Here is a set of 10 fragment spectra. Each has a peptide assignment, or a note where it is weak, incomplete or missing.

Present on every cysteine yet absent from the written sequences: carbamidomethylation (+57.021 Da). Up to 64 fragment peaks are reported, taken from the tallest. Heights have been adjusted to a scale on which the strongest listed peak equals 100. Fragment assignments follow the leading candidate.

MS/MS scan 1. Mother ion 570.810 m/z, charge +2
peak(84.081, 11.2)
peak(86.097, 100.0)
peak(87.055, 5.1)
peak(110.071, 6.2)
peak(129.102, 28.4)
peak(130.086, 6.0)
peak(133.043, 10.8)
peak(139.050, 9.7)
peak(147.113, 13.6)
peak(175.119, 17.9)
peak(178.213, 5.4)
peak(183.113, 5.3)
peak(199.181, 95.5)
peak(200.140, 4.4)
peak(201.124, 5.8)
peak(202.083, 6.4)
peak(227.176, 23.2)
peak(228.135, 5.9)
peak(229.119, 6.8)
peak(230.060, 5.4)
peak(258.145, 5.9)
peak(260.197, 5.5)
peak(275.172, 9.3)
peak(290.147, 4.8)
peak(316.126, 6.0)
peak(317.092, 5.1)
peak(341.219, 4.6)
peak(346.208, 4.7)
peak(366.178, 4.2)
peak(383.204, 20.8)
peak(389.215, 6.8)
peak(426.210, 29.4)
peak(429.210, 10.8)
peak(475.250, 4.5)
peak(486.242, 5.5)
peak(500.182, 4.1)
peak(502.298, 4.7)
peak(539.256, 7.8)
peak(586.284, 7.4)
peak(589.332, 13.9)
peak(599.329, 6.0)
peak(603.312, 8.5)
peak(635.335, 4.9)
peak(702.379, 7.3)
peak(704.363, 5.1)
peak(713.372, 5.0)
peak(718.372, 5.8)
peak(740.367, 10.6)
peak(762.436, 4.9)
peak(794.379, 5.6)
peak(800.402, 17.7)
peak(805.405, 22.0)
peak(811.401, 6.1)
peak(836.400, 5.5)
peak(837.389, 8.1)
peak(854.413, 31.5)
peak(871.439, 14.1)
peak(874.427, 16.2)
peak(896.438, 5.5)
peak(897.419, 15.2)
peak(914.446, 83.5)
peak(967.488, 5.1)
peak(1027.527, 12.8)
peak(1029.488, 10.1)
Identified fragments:
- imm K-NH3, 84.081
- imm L/I, 86.097
- imm N, 87.055
- y1-H2O, 129.102
- y1-NH3, 130.086
- y1, 147.113
- a2, 199.181
- b2, 227.176
- y2-NH3, 258.145
- y2, 275.172
- y3, 389.215
- y7-H2O, 896.438
- y7-NH3, 897.419
- y7, 914.446
- y8, 1027.527
Putative peptide: IIM[Oxidation]YSKNQK
Confidence: high
Calculated mass: 1139.6009 Da; Intensity explained: 49%; Observed mass: 1139.605 Da

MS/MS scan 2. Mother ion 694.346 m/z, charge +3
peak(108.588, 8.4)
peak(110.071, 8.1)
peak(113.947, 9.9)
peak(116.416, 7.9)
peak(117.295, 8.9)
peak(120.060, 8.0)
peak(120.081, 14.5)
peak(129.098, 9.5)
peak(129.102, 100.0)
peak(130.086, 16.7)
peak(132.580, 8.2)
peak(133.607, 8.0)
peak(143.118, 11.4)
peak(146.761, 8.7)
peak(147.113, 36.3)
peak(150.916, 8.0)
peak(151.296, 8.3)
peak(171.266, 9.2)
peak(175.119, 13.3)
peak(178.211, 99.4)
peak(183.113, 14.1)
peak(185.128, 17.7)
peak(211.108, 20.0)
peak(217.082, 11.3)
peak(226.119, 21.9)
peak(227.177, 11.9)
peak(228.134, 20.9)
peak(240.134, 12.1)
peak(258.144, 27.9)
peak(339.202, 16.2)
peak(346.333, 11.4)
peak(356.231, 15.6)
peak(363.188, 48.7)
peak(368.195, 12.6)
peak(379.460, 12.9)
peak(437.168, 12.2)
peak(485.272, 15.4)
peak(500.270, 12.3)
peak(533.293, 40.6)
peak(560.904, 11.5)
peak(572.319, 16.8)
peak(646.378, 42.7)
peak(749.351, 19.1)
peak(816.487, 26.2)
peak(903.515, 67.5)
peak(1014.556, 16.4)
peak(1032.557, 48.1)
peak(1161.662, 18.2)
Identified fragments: no ion series assigned
Putative peptide: unknown
Observed mass: 2080.016 Da

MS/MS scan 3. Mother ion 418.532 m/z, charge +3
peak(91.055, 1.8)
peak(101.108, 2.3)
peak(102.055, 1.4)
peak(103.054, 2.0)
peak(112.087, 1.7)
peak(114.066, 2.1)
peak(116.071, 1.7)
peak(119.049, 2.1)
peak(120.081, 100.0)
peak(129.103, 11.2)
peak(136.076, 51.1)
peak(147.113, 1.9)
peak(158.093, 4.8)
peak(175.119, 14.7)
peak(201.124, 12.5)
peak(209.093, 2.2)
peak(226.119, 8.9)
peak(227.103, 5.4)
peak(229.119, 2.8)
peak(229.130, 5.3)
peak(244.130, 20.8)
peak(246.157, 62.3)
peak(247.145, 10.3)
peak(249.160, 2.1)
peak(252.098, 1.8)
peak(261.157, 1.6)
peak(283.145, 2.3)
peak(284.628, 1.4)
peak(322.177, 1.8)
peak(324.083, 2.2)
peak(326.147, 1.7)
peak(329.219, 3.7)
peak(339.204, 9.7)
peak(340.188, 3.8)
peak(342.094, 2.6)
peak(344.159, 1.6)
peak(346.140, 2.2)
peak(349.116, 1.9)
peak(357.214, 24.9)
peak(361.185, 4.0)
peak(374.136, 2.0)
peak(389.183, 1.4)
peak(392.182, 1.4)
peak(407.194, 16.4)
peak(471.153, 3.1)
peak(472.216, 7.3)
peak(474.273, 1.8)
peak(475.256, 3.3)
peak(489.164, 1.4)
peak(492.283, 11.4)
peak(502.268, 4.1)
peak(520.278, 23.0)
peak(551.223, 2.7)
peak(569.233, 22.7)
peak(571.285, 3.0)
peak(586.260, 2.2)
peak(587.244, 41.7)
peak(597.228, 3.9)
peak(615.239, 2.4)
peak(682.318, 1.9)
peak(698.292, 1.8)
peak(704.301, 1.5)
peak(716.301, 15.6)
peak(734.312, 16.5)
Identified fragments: no ion series assigned
Putative peptide: no peptide assigned
Observed mass: 1252.574 Da

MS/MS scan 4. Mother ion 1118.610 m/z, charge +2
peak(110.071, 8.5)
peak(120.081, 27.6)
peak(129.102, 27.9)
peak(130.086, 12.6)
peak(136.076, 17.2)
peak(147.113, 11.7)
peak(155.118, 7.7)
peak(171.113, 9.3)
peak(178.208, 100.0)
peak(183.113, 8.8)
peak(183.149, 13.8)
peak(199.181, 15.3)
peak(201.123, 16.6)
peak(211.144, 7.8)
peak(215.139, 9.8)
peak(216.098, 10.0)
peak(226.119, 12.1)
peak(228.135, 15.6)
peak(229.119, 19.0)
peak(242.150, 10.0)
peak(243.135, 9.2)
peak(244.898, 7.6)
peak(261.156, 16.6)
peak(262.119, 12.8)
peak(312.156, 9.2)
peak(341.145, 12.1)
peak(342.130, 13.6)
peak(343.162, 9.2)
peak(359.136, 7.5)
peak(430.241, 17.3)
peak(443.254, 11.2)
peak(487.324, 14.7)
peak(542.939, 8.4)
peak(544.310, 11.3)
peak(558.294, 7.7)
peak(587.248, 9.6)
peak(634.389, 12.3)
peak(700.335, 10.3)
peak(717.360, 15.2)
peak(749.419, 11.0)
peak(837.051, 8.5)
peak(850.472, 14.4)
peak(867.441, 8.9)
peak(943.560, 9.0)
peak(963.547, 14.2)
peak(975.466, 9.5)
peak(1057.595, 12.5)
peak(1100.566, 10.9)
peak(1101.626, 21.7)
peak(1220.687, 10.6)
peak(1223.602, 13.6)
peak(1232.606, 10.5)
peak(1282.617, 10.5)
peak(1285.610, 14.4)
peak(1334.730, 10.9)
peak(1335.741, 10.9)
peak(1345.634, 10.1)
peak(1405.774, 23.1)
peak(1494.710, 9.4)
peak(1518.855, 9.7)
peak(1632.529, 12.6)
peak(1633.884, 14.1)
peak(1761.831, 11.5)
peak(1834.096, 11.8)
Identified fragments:
- imm F, 120.081
- y1-H2O, 129.102
- y1-NH3, 130.086
- y1, 147.113
- a2, 199.181
- y2, 261.156
- LDN internal, 343.162
- LITD internal, 443.254
- y4, 487.324
- y5, 634.389
- b6-NH3, 700.335
- b6, 717.360
- y6, 749.419
- y7, 850.472
- y8, 963.547
- y11, 1220.687
- y12, 1334.730
- y12 13C, 1335.741
- y13, 1405.774
- y14, 1518.855
Putative peptide: ILDNFNIANSGLITDFLLNK with an M+1 precursor
Confidence: fairly high
Calculated mass: 2234.1947 Da; Intensity explained: 33%; Observed mass: 2235.205 Da (M+1 peak)

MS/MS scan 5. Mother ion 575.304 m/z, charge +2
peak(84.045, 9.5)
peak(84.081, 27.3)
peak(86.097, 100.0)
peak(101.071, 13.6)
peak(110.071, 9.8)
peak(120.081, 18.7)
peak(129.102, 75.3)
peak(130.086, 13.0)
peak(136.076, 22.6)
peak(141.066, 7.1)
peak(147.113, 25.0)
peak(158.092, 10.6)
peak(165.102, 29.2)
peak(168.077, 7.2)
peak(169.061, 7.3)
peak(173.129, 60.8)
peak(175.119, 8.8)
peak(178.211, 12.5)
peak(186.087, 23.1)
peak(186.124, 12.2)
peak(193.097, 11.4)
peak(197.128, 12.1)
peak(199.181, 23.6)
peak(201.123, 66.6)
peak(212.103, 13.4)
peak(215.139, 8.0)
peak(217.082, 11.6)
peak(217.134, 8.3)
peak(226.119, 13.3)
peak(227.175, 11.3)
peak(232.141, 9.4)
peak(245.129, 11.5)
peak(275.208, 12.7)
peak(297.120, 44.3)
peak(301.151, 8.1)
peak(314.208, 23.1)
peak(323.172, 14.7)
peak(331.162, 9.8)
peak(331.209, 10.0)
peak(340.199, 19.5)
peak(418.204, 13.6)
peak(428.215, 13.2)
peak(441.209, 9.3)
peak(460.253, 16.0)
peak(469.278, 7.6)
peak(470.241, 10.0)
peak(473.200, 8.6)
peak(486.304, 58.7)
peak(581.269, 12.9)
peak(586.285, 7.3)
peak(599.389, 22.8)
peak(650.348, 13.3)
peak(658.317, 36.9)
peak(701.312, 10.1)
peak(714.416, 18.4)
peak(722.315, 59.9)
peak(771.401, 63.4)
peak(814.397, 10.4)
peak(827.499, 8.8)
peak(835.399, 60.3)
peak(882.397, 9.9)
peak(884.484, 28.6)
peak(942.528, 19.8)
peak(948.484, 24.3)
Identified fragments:
- imm E-H2O, 84.045
- imm L/I, 86.097
- y1-NH3, 158.092
- a2, 173.129
- y1, 175.119
- b2, 201.123
- y2, 232.141
- b3, 314.208
- y3, 331.209
- y7^2+, 418.204
- y4, 460.253
- y6-CH4SO, 658.317
- y6, 722.315
- y7-CH4SO, 771.401
- y7, 835.399
- y8-CH4SO, 884.484
- y8, 948.484
Putative peptide: SLIIM[Oxidation]DEVGR with an M+1 precursor
Confidence: high
Calculated mass: 1147.5907 Da; Intensity explained: 44%; Observed mass: 1148.593 Da (M+1 peak)

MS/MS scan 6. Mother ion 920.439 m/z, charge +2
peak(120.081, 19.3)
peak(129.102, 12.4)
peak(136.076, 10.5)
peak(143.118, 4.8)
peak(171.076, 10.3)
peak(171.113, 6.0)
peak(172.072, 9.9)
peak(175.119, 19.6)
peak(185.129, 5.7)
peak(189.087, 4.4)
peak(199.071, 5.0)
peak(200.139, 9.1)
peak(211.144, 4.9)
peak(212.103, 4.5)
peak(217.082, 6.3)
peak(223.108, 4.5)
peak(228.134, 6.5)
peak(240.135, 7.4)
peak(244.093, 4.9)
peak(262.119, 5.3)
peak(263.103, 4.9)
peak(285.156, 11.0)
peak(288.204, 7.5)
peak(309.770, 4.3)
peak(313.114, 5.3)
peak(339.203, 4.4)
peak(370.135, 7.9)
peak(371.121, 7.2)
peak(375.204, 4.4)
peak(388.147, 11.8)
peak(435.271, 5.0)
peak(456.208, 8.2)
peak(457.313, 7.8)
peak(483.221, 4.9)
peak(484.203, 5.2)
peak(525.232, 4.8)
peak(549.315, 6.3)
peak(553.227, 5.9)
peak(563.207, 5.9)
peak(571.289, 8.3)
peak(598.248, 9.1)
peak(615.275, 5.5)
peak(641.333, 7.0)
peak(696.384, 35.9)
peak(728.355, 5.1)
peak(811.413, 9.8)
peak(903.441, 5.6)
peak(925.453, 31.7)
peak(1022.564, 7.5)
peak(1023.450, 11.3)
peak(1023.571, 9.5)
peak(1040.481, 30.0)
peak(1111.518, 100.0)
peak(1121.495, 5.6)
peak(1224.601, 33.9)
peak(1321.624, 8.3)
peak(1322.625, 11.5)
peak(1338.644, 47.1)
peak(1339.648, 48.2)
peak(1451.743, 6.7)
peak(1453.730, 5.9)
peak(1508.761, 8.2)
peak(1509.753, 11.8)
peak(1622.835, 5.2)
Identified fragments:
- imm F, 120.081
- GL-CO internal, 143.118
- GL internal, 171.113
- NG internal, 172.072
- y1, 175.119
- IA internal, 185.129
- a2, 189.087
- b2-H2O, 199.071
- LN-CO internal, 200.139
- b2, 217.082
- LN internal, 228.134
- FN internal, 262.119
- DF internal, 263.103
- NGL internal, 285.156
- y2, 288.204
- b3-H2O, 313.114
- b4-H2O, 370.135
- b4-NH3, 371.121
- NFL internal, 375.204
- b4, 388.147
- y3, 435.271
- b5-H2O, 483.221
- b5-NH3, 484.203
- y4, 549.315
- b6-NH3, 598.248
- b6, 615.275
- y5, 696.384
- b7, 728.355
- y6, 811.413
- y7, 925.453
- y8-NH3, 1023.450
- y8, 1040.481
- y9, 1111.518
- y10, 1224.601
- y11-NH3, 1321.624
- y11-NH3 13C, 1322.625
- y11, 1338.644
- y11 13C, 1339.648
- y13, 1508.761
- y13 13C, 1509.753
Putative peptide: N[Deamidated]TNGLNIADNDFNFLR with an M+1 precursor
Confidence: medium
Lower-ranked matches: NTN[Deamidated]GLNIADNDFNFLR with an M+1 precursor (very low)
The fragments leave the site open.
Observed mass: 1838.863 Da (M+1 peak)

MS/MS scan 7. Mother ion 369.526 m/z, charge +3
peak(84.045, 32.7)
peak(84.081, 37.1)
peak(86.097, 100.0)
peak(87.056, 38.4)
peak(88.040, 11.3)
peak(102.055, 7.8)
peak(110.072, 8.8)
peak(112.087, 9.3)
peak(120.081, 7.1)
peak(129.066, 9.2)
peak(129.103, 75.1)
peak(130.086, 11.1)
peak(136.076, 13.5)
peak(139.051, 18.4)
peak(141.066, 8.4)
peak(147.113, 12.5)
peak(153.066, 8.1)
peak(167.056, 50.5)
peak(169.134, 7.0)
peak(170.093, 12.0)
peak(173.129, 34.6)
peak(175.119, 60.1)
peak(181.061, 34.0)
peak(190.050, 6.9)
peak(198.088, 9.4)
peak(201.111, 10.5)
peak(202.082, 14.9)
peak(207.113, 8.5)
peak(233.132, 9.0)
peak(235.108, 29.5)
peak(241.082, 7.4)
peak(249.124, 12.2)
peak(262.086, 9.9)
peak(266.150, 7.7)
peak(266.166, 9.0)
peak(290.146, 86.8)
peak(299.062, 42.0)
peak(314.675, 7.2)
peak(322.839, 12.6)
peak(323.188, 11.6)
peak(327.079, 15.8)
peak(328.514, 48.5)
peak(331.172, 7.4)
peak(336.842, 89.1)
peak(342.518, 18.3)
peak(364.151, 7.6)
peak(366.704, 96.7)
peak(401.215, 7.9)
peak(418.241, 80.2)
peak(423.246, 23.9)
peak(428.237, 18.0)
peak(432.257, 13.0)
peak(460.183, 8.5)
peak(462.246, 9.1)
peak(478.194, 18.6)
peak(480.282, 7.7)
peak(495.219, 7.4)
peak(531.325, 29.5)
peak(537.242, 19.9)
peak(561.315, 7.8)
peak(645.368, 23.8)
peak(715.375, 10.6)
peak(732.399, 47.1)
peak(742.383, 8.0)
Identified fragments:
- imm K-NH3, 84.081
- imm L/I, 86.097
- a1, 87.056
- imm D, 88.040
- imm R-NH3, 112.087
- y1, 175.119
- b2-CH4SO, 198.088
- y3-NH3^2+, 201.111
- SN internal, 202.082
- b2, 262.086
- y4^2+, 266.166
- y2, 290.146
- y5-NH3^2+, 314.675
- y5^2+, 323.188
- y6^2+, 366.704
- y3-NH3, 401.215
- y3, 418.241
- y7^2+, 423.246
- y4, 531.325
- y5, 645.368
- y6-NH3, 715.375
- y6, 732.399
Putative peptide: NM[Oxidation]LSNLKDR
Confidence: high
Calculated mass: 1105.5550 Da; Intensity explained: 48%; Observed mass: 1105.556 Da

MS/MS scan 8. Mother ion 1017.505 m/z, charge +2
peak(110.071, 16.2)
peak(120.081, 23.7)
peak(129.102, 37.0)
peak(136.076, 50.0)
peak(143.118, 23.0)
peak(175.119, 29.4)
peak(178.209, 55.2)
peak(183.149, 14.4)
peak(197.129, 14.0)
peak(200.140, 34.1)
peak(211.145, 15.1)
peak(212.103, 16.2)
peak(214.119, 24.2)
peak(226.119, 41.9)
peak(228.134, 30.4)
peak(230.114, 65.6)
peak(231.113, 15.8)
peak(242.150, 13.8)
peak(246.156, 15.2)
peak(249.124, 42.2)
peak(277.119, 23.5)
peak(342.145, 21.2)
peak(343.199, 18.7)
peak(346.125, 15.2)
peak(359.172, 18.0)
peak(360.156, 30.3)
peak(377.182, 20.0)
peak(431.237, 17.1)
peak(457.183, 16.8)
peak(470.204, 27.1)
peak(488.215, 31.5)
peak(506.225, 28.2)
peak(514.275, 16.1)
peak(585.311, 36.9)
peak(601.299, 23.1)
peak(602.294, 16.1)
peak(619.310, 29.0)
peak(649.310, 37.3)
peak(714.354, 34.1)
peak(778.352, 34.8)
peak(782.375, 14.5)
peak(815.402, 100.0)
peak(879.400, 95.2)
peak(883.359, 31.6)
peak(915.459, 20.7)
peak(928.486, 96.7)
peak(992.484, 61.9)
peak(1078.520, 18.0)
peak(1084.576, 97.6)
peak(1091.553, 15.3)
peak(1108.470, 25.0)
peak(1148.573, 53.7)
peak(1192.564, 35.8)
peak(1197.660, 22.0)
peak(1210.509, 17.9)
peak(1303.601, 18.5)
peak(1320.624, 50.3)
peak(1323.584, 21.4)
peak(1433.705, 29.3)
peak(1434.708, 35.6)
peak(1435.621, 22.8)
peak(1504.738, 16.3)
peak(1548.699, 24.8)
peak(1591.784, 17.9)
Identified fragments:
- imm Y, 136.076
- y1, 175.119
- b2, 214.119
- y7, 915.459
- y8, 1078.520
- y9, 1192.564
- y10-NH3, 1303.601
- y10, 1320.624
- y11, 1433.705
- y11 13C, 1434.708
- y12, 1504.738
- y13, 1591.784
Putative peptide: VNLDSALQNYYYELATR with an M+1 precursor
Confidence: fairly high
Calculated mass: 2031.9902 Da; Intensity explained: 17%; Observed mass: 2032.995 Da (M+1 peak)

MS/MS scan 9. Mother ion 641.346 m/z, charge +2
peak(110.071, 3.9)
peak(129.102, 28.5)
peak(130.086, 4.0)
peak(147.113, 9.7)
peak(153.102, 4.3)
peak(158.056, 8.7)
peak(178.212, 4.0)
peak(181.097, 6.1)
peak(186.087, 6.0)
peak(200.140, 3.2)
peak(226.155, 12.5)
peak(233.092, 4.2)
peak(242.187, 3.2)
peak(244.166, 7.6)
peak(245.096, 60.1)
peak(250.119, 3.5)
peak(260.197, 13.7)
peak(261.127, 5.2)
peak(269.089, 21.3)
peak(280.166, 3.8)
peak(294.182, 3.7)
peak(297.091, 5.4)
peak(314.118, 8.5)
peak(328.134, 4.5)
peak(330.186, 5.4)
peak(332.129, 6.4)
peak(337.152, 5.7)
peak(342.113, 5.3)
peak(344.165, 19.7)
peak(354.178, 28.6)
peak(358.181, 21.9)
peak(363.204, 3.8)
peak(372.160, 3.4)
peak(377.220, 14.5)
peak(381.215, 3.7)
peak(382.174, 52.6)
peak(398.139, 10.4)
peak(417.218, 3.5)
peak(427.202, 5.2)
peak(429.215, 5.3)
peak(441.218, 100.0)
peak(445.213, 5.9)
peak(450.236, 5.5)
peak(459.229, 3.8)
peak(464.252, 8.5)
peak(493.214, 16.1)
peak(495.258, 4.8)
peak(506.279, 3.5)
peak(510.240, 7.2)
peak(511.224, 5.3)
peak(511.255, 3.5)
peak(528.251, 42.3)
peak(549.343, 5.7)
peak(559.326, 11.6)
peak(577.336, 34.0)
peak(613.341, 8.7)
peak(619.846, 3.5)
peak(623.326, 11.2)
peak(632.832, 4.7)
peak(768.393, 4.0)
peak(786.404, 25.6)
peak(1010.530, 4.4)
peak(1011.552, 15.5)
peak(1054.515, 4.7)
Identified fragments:
- y1-H2O, 129.102
- y1-NH3, 130.086
- y1, 147.113
- y2-H2O, 242.187
- y2, 260.197
- y3, 427.202
- b4-H2O, 495.258
- y8^2+, 506.279
- y4-H2O, 510.240
- y4-NH3, 511.224
- y4, 528.251
- b5-H2O, 623.326
- prec-NH3^2+, 632.832
- y8, 1011.552
Putative peptide: [Acetyl]-N[Deamidated]INKKITS[Phospho]LK
Confidence: medium
Lower-ranked matches: [Acetyl]-N[Deamidated]INKKIT[Phospho]SLK (very low); [Acetyl]-NINKKITS[Phospho]LK with an M+1 precursor (very low); [Acetyl]-NIN[Deamidated]KKITS[Phospho]LK (very low)
Observed mass: 1280.677 Da

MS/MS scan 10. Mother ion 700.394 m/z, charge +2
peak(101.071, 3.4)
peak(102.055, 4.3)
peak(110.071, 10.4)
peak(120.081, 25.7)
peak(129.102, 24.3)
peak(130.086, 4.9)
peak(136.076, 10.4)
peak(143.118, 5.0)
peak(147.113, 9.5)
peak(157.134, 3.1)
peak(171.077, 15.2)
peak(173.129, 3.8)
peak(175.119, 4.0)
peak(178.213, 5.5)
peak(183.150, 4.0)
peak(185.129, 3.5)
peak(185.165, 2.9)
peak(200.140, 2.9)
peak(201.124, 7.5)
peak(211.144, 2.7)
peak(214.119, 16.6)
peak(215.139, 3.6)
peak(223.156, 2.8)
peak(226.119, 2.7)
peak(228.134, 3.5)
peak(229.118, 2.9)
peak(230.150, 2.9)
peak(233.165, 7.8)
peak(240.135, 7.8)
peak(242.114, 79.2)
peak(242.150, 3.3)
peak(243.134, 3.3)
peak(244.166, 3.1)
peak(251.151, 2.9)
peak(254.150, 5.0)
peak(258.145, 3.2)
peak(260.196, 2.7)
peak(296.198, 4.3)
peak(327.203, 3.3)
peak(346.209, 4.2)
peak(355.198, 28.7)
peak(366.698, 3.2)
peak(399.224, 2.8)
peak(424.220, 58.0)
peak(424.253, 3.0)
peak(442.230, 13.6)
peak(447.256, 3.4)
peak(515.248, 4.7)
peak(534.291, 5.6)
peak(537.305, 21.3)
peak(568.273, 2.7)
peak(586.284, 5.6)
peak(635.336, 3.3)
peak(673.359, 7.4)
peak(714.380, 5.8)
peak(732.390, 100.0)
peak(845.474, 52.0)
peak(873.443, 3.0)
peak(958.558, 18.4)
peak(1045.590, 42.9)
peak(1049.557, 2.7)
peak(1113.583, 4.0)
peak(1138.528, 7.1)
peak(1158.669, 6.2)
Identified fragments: no ion series assigned
Putative peptide: unidentified
Observed mass: 1398.773 Da

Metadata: This one is from Borreliella burgdorferi. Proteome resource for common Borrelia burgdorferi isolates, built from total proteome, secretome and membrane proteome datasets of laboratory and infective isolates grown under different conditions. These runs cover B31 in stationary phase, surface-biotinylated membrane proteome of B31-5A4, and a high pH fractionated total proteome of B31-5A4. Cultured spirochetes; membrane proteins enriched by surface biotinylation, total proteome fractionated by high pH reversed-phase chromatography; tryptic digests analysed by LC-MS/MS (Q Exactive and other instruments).